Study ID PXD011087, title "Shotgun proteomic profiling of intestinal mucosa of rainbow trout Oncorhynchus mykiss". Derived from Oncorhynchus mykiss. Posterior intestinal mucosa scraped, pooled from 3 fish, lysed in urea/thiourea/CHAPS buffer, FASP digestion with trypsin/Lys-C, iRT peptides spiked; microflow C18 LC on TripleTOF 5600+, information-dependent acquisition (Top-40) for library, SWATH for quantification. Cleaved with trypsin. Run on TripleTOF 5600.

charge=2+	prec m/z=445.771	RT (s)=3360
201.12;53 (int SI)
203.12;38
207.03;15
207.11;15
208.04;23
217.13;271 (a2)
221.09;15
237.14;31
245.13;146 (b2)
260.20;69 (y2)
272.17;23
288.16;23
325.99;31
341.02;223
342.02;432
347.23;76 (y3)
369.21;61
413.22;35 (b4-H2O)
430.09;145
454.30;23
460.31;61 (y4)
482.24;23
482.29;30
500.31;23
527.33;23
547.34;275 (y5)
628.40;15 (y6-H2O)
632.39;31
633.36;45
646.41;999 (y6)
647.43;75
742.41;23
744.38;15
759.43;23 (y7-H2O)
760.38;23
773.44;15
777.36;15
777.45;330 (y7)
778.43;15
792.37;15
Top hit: LMVSISLK
Estimated probability: 99%
Mods: none
Molecular formula: C40H75N9O11S
Theoretical neutral mass: 889.5307 Da
Cleavages seen: 6 of 7